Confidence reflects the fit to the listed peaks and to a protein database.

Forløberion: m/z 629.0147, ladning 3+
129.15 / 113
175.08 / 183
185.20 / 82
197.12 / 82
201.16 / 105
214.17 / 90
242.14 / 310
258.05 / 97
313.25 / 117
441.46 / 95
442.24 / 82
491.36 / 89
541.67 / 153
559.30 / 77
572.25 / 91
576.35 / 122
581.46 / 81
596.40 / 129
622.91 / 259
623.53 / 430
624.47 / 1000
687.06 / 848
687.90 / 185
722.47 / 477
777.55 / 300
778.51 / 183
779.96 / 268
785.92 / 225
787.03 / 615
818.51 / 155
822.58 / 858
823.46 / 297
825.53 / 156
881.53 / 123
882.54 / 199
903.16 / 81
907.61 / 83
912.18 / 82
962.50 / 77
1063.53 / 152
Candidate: AGLAEAPLVTGQPGPGHGKK
Probability correct: 0.99
Modifications: none
Chemical formula: C83H137N25O25
Species: Mus musculus
Precursor neutral mass: 1884.022 Da
Labelled peaks: 129.15 is b_2 | 214.17 is a_3 | 242.14 is b_3 | 313.25 is b_4 | 623.53 is y_6 | 687.06 is y_14++ | 722.47 is y_15++ | 777.55 is y_8 or b_17++ | 787.03 is y_16++ | 822.58 is b_9 or y_17++ | 907.61 is y_19++ | 1063.53 is y_11

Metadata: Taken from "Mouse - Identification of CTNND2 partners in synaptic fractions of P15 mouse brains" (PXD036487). The biological source of the sample is Mus musculus. Recorded for this sample: strain: Swiss; material: brain synaptic membrane fraction; time: postnatal day 15. Protein digestion was performed with trypsin. Instrument: Orbitrap Fusion; fragmentation: HCD. The fragment scans are low resolution (about ±0.5 m/z).